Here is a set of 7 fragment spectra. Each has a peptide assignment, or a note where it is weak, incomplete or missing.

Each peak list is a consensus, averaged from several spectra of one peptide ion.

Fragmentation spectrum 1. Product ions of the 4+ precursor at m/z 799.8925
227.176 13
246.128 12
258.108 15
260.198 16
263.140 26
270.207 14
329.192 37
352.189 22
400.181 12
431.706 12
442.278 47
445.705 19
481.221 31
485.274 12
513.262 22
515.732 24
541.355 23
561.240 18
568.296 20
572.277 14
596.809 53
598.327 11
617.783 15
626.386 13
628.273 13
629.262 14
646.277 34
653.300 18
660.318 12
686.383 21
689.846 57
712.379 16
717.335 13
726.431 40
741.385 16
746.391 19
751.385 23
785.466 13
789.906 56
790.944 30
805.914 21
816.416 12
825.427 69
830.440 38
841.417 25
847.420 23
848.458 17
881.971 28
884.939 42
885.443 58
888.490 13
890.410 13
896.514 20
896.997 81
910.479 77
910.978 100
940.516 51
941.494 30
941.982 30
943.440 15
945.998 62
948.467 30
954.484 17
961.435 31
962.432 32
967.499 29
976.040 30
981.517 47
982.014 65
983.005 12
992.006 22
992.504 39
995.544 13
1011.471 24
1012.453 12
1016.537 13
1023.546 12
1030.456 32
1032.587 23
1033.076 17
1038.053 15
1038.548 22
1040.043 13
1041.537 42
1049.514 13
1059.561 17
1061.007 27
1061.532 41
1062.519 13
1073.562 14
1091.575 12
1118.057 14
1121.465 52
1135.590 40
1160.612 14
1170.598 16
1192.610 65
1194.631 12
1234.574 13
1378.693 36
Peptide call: TAGSSGAN[+0.9840]PFAC[+57.0215]IAAGIASLWGPAHGGANEAALK (confidence 90%)
Mods: deamidation on N8 and carbamidomethylation on C12
Cleavages seen: 15 of 33
Stretches of unproven order: T1-A11, P23-A24, G26-A32, L33-K34
Ions assigned:
260.198,y2
568.296,y12(2+)
596.809,y13(2+)
660.318,int(PFAC[+57.0215]IA)
689.846,y14(2+)
746.391,y15(2+)
789.906,y16(2+)
816.416,y17-H2O(2+)
825.427,y17(2+)
830.440,y9
881.971,y18(2+)
910.479,y19(2+)
910.978,y19(2+) iso1
945.998,y20(2+)
962.432,b11
967.499,y10
981.517,y21(2+)
982.014,y21(2+) iso1
1038.053,y22(2+)
1038.548,y22(2+) iso1
1135.590,y12
1192.610,y13
1378.693,y14

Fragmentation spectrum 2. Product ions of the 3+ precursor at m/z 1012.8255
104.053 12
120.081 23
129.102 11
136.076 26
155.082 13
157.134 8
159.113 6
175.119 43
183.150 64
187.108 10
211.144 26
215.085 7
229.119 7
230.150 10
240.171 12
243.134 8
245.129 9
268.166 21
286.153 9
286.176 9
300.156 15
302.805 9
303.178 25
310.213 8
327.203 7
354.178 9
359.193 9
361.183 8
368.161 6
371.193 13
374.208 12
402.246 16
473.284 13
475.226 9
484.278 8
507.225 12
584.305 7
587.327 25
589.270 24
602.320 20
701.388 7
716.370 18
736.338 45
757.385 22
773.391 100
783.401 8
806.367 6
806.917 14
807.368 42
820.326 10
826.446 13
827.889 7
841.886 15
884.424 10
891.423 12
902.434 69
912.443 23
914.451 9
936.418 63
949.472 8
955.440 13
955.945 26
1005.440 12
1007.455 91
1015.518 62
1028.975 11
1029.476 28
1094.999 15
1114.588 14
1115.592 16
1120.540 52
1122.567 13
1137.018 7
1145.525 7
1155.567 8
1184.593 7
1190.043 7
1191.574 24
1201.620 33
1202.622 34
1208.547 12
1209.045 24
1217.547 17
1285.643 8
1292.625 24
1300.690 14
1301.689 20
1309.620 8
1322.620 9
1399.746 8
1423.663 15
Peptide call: TKEPGAQ[+0.9840]AEPLYLDVMTALAEAFNNGER (confidence 99%)
Mods: deamidation on Q7
Cleavages seen: 15 of 27
Stretches of unproven order: T1-K2, P4-A6, Q7-V15, G26-E27
Ions assigned:
104.053,imm. M
120.081,imm. F
136.076,imm. Y
175.119,y1
230.150,b2
268.166,int(TAL-H2O)
286.153,y2-H2O
286.176,int(TAL)
359.193,b3
361.183,y3
374.208,int(PLY)
475.226,y4
584.305,b6
589.270,y5
602.320,int(PLYLD)
701.388,int(PLYLDV)
736.338,y6
807.368,y7
914.451,b17-H2O(2+)
936.418,y8
1007.455,y9
1015.518,b19(2+)
1120.540,y10
1191.574,y11
1292.625,y12
1423.663,y13

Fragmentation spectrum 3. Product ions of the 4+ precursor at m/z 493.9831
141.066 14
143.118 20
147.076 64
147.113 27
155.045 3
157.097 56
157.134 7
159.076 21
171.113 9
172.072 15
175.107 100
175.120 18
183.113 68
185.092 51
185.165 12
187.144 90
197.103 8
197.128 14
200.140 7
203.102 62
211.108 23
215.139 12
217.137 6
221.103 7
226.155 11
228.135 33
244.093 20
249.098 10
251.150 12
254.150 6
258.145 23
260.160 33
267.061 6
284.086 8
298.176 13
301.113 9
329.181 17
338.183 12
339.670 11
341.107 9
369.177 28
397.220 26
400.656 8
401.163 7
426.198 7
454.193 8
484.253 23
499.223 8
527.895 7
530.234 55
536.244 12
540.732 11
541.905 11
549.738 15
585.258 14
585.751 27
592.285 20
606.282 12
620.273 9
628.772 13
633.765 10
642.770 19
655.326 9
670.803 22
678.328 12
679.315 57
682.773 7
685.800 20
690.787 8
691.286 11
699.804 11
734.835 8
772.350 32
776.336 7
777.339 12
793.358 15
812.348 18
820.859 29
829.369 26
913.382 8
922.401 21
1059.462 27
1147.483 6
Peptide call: TTLNGEGLQHEDGHSHIQ (confidence 99%)
Mods: none
Cleavages seen: 12 of 17
Stretches of unproven order: G5-E6, G7-Q9, G13-H14
Ions assigned:
143.118,int(GL-CO)
147.076,y1
171.113,int(GL)
172.072,int(NG)
175.107,a2
185.092,b2-H2O
187.144,int(TL-CO)
197.128,int(TL-H2O)
200.140,int(LN-CO)
203.102,b2
215.139,int(TL)
228.135,int(LN)
244.093,int(GEG)
251.150,int(HI)
260.160,y2
298.176,b3-H2O
301.113,int(NGE)
329.181,int(TLN)
338.183,int(SHI)
339.670,y6(2+)
397.220,y3
484.253,y4
530.234,y9(2+)
585.258,y10-H2O(2+)
585.751,y10-NH3(2+)
670.803,y12-NH3(2+)
678.328,y6
679.315,y12(2+)
734.835,y13-H2O(2+)
772.350,y14(2+)
776.336,y7-NH3
793.358,y7
820.859,y15-NH3(2+)
829.369,y15(2+)
922.401,y8
1059.462,y9

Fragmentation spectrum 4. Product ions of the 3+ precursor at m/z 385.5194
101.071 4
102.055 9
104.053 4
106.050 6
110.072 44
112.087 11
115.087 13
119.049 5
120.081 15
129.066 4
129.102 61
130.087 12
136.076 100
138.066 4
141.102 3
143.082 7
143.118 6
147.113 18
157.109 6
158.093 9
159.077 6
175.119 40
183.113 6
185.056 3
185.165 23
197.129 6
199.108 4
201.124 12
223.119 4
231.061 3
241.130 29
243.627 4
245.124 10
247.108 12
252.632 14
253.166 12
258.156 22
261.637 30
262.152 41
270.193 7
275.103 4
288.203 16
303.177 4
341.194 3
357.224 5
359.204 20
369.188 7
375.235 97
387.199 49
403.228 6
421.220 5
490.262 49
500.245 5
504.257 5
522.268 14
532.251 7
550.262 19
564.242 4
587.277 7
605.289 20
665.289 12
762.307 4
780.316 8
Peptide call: TREYDDIRS (confidence 99%)
Mods: none
Cleavages seen: 7 of 8
Stretches of unproven order: T1-R2
Ions assigned:
102.055,imm. E
106.050,y1
112.087,imm. R-NH3
136.076,imm. Y
231.061,int(DD)
241.130,b2-NH3
245.124,y2-NH3
258.156,b2
262.152,y2
270.193,int(IR)
357.224,y3-H2O
359.204,a3
369.188,b3-H2O
375.235,y3
387.199,b3
490.262,y4
500.245,int(DDIR)
522.268,a4
532.251,b4-H2O
550.262,b4
564.242,int(REYD)
587.277,y5-H2O
605.289,y5
665.289,b5
762.307,b6-H2O
780.316,b6

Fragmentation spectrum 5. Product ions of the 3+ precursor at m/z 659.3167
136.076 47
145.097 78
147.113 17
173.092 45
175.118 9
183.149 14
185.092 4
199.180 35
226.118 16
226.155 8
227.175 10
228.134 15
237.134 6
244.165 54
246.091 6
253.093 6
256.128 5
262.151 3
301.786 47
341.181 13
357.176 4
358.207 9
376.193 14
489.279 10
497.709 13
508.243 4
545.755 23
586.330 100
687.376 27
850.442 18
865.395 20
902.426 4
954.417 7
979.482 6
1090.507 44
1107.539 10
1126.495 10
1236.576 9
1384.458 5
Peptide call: TATTLDHEQEYTPINSR (confidence 99%)
Mods: none
Cleavages seen: 11 of 16
Stretches of unproven order: T1-A2, T3-H7
Ions assigned:
136.076,imm. Y
145.097,a2
173.092,b2
175.118,y1
228.134,int(IN)
253.093,int(DH)
256.128,b3-H2O
262.151,y2
357.176,b4-H2O
376.193,y3
489.279,y4
545.755,y9-NH3(2+)
586.330,y5
687.376,y6
850.442,y7
902.426,y15(2+)
979.482,y8
1090.507,y9-NH3
1107.539,y9
1126.495,b10
1236.576,y10

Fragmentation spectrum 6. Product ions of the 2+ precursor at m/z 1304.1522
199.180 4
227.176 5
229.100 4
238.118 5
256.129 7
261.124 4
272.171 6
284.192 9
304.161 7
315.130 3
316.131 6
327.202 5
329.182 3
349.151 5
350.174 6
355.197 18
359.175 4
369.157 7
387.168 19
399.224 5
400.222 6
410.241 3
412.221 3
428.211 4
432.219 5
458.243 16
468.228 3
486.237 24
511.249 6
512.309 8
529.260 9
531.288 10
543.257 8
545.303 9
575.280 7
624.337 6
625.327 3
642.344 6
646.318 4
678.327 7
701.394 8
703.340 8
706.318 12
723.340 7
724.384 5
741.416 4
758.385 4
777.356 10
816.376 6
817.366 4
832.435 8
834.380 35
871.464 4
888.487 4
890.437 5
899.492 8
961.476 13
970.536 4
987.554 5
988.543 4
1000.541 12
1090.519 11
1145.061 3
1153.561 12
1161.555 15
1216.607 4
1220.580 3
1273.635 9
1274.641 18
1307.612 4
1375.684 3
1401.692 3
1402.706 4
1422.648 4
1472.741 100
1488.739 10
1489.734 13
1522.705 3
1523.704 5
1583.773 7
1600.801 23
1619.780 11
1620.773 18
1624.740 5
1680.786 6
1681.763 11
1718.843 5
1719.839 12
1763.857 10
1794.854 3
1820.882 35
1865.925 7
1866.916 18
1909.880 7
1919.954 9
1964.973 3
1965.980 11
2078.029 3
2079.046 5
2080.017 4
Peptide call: TLNAEIVFVMSQ[+0.9840]GTDTPEQLKER (confidence 99%)
Mods: deamidation on Q12
Cleavages seen: 14 of 22
Stretches of unproven order: T1-N3, T14-D15, P17-K21, E22-R23
Ions assigned:
304.161,y2
315.130,int(NAE)
329.182,b3
400.222,b4
428.211,int(LNAE)
511.249,b5-H2O
529.260,b5
624.337,b6-H2O
625.327,b6-NH3
642.344,b6
724.384,b7-NH3
741.416,b7
871.464,b8-NH3
888.487,b8
899.492,y7
970.536,b9-NH3
987.554,b9
988.543,b9 iso1
1000.541,y8
1216.607,y10
1273.635,y11
1402.706,y12
1489.734,y13
1620.773,y14
1719.839,y15
1866.916,y16
1965.980,y17
2079.046,y18
2080.017,y18 iso1

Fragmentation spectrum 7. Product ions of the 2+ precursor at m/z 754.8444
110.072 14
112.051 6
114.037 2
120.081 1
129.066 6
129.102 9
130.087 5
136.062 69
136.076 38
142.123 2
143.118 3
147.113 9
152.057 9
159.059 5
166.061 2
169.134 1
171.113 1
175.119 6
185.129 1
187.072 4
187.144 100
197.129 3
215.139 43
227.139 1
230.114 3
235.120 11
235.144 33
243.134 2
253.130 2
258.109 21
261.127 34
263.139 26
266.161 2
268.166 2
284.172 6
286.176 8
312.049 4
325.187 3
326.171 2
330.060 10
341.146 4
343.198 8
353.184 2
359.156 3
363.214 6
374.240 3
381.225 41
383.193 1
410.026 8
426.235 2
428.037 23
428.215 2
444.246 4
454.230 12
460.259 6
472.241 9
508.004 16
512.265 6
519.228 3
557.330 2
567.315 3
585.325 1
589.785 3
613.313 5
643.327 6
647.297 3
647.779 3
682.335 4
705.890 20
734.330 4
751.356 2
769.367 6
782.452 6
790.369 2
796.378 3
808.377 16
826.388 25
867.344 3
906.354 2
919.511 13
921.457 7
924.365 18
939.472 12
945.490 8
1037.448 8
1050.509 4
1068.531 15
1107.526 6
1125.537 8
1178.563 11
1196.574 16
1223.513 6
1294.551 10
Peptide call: TIAGEIGSS[+79.9663]TMPHK (confidence 70%) or TIAGEIGS[+79.9663]STMPHK (confidence 30%)
Same sequence; the site is what is uncertain.
Ions assigned (top candidate):
110.072,imm. H
129.066,int(AG)
129.102,y1-H2O
130.087,y1-NH3
143.118,int(IG-CO)
147.113,y1
171.113,int(IG)
185.129,int(IA)
187.072,int(GE)
187.144,a2
197.129,b2-H2O
215.139,b2
235.120,int(PH)
243.134,int(EI)
258.109,int(AGE)
266.161,y2-H2O
268.166,b3-H2O
284.172,y2
286.176,b3
325.187,b4-H2O
343.198,b4
363.214,y3-H2O
381.225,y3
444.246,a5
454.230,b5-H2O
472.241,b5
512.265,y4
519.228,y9(2+)
557.330,a6
567.315,b6-H2O
585.325,b6
613.313,y5
647.779,y12(2+)
682.335,y6-H3PO4
769.367,y7-H3PO4
826.388,y8-H3PO4
867.344,y7
906.354,y8-H2O
924.365,y8
939.472,y9-H3PO4
1037.448,y9
1125.537,y11-H3PO4
1196.574,y12-H3PO4
1223.513,y11
1294.551,y12

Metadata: Sample source (organism): Escherichia coli. Ions fragmented via HCD.